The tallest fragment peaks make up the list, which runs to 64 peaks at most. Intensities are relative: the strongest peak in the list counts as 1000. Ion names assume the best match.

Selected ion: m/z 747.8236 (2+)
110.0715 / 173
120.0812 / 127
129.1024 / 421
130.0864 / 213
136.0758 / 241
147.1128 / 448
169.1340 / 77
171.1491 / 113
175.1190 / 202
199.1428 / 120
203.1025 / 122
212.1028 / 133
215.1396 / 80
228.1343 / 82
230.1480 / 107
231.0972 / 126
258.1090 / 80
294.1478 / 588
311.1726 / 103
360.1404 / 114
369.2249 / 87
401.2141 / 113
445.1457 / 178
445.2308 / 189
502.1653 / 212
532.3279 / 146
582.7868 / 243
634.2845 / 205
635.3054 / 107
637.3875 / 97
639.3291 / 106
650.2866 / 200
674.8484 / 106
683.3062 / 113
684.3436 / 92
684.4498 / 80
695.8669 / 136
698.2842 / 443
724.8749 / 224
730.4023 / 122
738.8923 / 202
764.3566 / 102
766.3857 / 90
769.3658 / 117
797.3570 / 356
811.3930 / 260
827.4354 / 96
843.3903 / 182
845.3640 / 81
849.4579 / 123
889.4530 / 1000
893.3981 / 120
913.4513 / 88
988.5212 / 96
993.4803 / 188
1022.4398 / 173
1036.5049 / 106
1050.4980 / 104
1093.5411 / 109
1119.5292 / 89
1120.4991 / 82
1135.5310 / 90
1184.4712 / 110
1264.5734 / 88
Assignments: [(294.1478, "y2"), (147.1128, "y1"), (698.2842, "y6"), (129.1024, "y1-H2O"), (797.3570, "b7"), (130.0864, "y1-NH3"), (502.1653, "y4"), (634.2845, "y6-CH4SO"), (650.2866, "b6"), (993.4803, "b9"), (445.1457, "y3"), (110.0715, "immonium H"), (212.1028, "b2"), (120.0812, "immonium F"), (769.3658, "a7"), (1184.4712, "y10"), (230.1480, "y2-CH4SO"), (1050.4980, "b10"), (311.1726, "b3")]
Possible sequences:
1. NPVSDHFPVGC(+47.98)M(+15.99)K, highly likely, 90%
Mods: trioxidation on C11 and oxidation on M12
From protein: Ribosomal RNA small subunit methyltransferase NEP1 (EMG1, Q92979)
Stretches of unproven order: N1-P2, S4-H6, P8-V9

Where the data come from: The origin of the sample is Homo sapiens. Enzymatic digestion was performed using trypsin. Peptides were fragmented with HCD and the spectra were recorded on Q Exactive HF.